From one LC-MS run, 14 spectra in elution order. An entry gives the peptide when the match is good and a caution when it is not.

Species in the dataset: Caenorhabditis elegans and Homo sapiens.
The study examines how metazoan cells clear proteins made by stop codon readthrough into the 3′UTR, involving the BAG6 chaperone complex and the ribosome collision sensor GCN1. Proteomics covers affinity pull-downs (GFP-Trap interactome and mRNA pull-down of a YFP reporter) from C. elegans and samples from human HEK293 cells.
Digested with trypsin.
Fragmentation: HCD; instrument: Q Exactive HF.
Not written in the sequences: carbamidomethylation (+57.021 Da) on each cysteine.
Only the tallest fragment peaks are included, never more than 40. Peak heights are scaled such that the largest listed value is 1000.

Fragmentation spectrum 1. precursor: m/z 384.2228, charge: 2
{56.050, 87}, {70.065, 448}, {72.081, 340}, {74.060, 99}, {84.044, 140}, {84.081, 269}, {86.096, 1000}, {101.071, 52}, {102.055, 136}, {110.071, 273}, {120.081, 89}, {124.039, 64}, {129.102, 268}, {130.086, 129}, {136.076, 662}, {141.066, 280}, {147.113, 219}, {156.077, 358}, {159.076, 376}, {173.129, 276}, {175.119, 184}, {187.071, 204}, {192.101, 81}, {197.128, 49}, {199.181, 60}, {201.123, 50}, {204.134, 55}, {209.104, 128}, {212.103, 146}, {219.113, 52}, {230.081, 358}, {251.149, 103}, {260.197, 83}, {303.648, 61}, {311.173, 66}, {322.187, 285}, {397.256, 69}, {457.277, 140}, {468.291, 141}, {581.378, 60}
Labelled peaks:
ion	m/z
E-18 immonium	84.044
K-17 immonium	84.081
L/I immonium	86.096
E immonium	102.055
H immonium	110.071
y1-18	129.102
y1-17	130.086
y1	147.113
a2	159.076
b2	187.071
y2	260.197
b6^2+	311.173
internal IAH	322.187
y3	397.256
y4	468.291
y5	581.378
Peptide call: GEIAHLK
Conf.: strong
Theoretical neutral mass: 766.4337 Da
Neutral mass: 766.431 Da

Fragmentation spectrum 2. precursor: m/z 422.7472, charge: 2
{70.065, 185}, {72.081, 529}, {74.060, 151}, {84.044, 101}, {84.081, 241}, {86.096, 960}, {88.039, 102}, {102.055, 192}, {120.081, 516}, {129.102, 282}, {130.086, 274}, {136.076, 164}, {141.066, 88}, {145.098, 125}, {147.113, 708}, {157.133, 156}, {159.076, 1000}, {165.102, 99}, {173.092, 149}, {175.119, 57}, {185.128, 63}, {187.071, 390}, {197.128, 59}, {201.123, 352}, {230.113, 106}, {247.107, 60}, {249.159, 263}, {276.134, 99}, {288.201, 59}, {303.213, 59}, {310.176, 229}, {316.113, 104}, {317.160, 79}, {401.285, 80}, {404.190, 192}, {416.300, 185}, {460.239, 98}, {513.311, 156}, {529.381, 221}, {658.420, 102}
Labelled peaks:
ion	m/z
E-18 immonium	84.044
K-17 immonium	84.081
L/I immonium	86.096
a1	88.039
E immonium	102.055
y1-18	129.102
y1-17	130.086
y1	147.113
a2	159.076
b2	187.071
y2	303.213
b3	316.113
y3	416.300
y4	529.381
y5	658.420
Peptide call: DAEILRK
Conf.: moderate
Neutral mass: 843.480 Da

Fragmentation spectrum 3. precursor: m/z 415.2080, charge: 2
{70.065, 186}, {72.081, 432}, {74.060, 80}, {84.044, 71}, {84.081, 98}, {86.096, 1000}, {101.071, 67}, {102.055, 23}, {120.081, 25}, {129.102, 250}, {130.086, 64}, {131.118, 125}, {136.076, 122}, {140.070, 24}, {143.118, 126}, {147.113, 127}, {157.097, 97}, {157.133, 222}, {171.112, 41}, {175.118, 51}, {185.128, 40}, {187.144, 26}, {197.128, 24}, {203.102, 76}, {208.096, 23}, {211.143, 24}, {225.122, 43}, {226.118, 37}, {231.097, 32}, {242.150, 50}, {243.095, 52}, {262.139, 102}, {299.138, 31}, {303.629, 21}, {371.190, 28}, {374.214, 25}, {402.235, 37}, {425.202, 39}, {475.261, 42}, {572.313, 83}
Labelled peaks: no ion series assigned
Peptide call: unidentified
Neutral mass: 828.401 Da

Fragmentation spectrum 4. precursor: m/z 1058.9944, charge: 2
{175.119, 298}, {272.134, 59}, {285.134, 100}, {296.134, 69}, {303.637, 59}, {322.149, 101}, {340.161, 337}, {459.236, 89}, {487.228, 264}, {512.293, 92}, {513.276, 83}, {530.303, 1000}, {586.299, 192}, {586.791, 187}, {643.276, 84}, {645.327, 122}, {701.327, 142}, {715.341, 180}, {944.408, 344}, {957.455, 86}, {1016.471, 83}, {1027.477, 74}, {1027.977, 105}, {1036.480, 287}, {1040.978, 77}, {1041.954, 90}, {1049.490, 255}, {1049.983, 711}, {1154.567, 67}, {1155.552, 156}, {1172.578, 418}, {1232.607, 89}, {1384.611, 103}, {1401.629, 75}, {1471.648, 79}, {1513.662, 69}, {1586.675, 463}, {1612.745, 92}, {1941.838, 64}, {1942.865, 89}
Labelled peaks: no ion series assigned
Peptide call: unidentified
Neutral mass: 2115.974 Da

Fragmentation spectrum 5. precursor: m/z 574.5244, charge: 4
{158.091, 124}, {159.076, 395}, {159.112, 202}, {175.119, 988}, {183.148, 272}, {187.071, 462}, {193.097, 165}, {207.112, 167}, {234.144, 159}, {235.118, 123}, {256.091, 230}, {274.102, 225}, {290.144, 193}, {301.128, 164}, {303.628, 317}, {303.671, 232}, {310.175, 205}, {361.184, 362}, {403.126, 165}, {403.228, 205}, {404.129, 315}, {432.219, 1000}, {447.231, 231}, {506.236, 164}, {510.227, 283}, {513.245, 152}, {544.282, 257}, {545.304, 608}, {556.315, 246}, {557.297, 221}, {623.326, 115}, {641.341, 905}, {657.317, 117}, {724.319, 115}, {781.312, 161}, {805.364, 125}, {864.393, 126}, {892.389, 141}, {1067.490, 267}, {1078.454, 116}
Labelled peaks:
ion	m/z
y1-17	158.091
y1	175.119
y2	290.144
y3	361.184
y4	432.219
y5	545.304
b5	657.317
b12-18^2+	724.319
b8	1067.490
Peptide call: IREEELCHHSSSSTPLAADR
Conf.: strong
Theoretical neutral mass: 2294.0710 Da
Neutral mass: 2294.068 Da

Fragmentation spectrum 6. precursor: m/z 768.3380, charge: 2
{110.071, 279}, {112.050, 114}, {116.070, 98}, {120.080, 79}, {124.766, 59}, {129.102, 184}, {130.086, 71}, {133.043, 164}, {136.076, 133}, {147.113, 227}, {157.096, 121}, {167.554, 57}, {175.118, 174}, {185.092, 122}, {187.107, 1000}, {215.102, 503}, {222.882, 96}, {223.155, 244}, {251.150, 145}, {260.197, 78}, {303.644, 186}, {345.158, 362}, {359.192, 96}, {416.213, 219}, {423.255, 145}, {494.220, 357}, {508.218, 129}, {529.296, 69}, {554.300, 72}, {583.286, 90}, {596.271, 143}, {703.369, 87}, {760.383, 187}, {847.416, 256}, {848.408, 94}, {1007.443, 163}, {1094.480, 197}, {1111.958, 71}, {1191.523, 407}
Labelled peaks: no ion series assigned
Peptide call: no reliable match
Neutral mass: 1534.661 Da

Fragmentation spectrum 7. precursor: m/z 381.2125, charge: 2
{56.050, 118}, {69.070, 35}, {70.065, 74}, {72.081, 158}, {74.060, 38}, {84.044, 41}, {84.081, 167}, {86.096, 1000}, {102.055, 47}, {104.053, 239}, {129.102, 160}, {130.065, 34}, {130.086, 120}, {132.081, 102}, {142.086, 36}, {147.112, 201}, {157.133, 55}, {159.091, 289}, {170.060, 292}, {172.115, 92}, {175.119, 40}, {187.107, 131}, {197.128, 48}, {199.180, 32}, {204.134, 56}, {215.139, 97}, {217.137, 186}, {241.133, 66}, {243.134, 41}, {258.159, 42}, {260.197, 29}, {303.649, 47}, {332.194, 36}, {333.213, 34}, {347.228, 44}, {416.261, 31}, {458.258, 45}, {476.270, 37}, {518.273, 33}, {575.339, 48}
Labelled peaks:
ion	m/z
K-17 immonium	84.081
L/I immonium	86.096
y1-18	129.102
y1-17	130.086
y1	147.112
y2	260.197
y3	347.228
Peptide call: KGNDSLK
Conf.: very weak
Neutral mass: 760.410 Da

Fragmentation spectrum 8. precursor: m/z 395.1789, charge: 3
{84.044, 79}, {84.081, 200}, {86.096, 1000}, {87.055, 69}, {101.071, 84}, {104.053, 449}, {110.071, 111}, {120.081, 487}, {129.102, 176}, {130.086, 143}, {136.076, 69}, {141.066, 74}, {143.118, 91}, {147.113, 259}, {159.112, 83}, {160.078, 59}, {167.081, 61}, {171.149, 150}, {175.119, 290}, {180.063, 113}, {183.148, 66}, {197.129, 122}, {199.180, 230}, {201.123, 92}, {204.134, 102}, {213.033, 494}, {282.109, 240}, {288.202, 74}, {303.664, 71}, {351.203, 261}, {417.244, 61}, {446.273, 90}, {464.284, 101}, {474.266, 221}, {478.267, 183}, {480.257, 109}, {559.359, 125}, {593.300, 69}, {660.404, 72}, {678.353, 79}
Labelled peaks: no ion series assigned
Peptide call: no confident match
Neutral mass: 1182.515 Da

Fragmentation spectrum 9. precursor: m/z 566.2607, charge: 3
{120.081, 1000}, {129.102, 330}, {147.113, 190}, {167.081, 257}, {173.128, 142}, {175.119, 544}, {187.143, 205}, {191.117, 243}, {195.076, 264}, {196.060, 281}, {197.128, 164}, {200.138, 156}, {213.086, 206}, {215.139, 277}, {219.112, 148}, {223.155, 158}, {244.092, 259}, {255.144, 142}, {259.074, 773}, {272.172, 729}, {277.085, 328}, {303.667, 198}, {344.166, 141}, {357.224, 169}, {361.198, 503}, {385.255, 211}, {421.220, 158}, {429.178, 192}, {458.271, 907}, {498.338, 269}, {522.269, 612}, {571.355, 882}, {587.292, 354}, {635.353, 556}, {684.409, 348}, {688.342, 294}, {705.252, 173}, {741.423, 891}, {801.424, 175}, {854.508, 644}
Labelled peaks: no ion series assigned
Peptide call: unknown
Neutral mass: 1695.760 Da

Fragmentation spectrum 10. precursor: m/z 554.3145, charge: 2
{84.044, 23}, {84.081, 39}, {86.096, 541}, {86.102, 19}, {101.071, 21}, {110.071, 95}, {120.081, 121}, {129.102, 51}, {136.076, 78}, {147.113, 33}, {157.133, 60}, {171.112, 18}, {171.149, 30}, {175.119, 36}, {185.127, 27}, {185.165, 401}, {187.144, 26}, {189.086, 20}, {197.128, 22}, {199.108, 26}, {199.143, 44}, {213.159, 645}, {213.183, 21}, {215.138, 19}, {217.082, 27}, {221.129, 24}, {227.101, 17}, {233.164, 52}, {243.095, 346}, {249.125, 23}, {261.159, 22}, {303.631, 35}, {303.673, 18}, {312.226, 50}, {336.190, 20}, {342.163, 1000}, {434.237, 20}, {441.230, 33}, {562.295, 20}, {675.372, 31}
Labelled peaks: no ion series assigned
Peptide call: unidentified
Neutral mass: 1106.614 Da

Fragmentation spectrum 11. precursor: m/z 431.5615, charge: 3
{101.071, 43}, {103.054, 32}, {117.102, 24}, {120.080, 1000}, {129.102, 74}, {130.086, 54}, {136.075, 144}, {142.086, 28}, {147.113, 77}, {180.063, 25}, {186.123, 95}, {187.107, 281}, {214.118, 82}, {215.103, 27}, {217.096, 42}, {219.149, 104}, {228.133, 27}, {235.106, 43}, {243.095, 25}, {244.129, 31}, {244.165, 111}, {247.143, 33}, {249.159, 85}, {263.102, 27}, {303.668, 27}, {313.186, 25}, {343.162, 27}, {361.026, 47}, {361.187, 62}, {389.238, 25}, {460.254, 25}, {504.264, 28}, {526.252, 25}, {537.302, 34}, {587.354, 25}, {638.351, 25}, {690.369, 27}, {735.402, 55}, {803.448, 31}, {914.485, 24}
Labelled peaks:
ion	m/z
y1-18	129.102
y1-17	130.086
Y immonium	136.075
y1	147.113
y4	526.252
Peptide call: TPEKPTLYSEK
Conf.: weak
Neutral mass: 1291.663 Da

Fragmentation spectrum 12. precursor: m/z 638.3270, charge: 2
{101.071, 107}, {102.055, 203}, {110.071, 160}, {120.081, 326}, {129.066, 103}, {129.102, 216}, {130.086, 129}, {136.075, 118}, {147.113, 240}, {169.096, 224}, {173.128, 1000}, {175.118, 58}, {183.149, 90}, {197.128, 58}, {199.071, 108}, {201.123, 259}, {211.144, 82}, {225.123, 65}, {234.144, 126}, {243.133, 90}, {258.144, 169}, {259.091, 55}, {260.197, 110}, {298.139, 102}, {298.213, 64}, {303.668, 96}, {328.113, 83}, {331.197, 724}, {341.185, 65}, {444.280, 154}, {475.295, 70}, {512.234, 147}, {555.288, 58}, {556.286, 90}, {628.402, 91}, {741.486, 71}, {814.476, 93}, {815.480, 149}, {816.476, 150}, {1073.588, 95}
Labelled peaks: no ion series assigned
Peptide call: not identified
Neutral mass: 1274.639 Da

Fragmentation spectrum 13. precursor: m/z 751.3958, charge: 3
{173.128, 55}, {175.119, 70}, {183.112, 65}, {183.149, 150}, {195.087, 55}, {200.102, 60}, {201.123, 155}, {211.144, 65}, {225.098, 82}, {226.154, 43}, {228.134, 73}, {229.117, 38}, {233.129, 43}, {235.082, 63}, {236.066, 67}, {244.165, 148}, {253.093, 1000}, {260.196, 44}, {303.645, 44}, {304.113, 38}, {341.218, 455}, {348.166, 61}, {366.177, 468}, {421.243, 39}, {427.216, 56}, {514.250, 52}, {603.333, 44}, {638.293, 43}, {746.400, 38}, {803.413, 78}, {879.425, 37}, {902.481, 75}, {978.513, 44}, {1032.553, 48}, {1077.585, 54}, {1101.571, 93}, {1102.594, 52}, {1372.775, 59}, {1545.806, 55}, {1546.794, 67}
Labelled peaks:
ion	m/z
internal IP-28	183.149
internal IP	211.144
a2	225.098
y2-18	226.154
internal VQ	228.134
b2-18	235.082
y2	244.165
b2	253.093
internal TDS	304.113
y3	341.218
b3-18	348.166
b3	366.177
internal PITD	427.216
internal PITDS	514.250
b8	879.425
y8	978.513
y9	1077.585
y12	1372.775
Peptide call: DHIPITDSPVVVQQHMLPPK as its M+1 isotope
Conf.: strong
Theoretical neutral mass: 2250.1831 Da
Neutral mass: 2251.166 Da (M+1 peak)

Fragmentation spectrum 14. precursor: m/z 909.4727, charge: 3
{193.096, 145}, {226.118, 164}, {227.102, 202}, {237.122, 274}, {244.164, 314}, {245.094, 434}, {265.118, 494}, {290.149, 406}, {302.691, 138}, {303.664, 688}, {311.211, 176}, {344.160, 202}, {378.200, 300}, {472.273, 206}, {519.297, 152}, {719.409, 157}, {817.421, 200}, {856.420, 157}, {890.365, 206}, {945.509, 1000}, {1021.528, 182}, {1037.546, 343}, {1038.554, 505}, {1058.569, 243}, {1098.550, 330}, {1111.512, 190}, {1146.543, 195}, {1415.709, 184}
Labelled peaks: no ion series assigned
Peptide call: unknown
Neutral mass: 2725.396 Da